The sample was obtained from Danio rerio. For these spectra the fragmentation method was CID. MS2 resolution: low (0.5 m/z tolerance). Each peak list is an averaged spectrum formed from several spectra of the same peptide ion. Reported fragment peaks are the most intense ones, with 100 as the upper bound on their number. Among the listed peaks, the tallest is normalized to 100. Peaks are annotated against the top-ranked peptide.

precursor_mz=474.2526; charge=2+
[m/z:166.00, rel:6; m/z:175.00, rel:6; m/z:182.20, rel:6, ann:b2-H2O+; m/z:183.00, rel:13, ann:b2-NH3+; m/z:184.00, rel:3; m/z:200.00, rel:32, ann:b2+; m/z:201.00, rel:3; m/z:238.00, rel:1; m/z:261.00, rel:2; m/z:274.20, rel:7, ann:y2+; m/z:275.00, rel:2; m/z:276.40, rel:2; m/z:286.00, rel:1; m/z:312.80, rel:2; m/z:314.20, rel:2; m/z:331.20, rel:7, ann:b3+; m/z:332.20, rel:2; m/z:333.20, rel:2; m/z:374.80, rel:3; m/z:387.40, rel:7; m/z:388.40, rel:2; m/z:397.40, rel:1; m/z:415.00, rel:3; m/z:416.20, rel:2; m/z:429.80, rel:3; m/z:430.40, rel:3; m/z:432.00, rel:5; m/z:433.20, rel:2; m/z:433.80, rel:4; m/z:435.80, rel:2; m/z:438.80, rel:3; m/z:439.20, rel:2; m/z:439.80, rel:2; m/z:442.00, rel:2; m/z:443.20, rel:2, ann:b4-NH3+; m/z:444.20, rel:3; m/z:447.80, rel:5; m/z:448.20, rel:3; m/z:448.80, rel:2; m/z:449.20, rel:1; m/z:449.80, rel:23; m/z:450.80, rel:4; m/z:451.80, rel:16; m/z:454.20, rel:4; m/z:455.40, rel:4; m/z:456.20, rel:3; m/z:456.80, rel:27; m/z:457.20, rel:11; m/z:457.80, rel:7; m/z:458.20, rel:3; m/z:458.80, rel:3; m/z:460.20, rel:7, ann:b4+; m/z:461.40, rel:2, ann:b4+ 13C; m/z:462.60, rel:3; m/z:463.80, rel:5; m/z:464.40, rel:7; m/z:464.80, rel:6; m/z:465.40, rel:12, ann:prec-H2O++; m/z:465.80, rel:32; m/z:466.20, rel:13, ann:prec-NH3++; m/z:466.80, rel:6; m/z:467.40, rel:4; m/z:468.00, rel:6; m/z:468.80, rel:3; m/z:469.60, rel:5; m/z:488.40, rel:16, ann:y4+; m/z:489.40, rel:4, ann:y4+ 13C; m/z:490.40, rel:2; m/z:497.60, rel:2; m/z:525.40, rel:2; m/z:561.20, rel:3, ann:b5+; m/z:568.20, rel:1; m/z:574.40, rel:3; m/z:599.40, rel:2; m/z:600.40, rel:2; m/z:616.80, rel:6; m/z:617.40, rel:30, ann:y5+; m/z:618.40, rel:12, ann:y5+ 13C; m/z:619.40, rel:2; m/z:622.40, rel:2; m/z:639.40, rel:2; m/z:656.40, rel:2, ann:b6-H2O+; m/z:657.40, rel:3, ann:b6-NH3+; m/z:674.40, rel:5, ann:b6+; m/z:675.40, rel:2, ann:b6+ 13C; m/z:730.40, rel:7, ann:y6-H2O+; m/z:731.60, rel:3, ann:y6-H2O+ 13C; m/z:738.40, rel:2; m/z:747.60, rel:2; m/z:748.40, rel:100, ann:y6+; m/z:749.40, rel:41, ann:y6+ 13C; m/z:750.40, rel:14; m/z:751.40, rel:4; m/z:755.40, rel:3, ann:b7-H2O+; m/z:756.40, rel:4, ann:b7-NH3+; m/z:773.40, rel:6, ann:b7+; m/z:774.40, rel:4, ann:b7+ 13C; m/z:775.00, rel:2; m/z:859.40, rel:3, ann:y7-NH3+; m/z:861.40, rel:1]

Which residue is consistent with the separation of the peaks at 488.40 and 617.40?
With a residue mass of 129.04, glutamate (E) matches the gap of 129.00.

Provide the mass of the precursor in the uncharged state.
From (m/z − 1.00728) × 2 we get 946.491 Da.

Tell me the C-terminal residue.
Arginine, R.

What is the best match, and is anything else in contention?
AQMETLVR - almost certain

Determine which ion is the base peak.
The peak at m/z 748.40 is y6+: the last 6 residues (METLVR), charge 1+.